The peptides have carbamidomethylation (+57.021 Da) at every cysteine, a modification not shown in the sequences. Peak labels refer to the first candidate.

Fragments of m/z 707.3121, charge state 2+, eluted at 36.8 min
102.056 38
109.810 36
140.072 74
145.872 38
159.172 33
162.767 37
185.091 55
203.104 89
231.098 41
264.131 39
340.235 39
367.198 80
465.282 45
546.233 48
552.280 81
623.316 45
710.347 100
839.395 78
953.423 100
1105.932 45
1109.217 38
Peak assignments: y(3) +GYK at 367.198, y(5) +NA at 552.280, y(6) +A at 623.316, y(7) +S at 710.347, y(8) +E at 839.395, y(9) +N at 953.423, b(2) +ET at 231.098, a(1) at 102.056, a(2) at 203.104
Candidate: ETTENESANAGYK, 0.99
Modifications: none | Elemental formula: C57H88N16O26 | Protein: Photosystem II protein D1 (psbA, Q6YXN7) | Species: Physcomitrium patens | Residues whose order the peaks leave open: E1-T2, T3-E4, N9-A10, G11-K13

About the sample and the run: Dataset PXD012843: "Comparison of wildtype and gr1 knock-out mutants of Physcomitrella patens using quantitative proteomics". Sample species: Physcomitrium patens. Experimental condition: material: protonema; treatment: low light; mixed genotypes: wild type background (plastid roGFP2 sensor line) and gr1 knockout. Protease used: trypsin. The peptide ions were fragmented by HCD; the mass spectrometer was Q Exactive.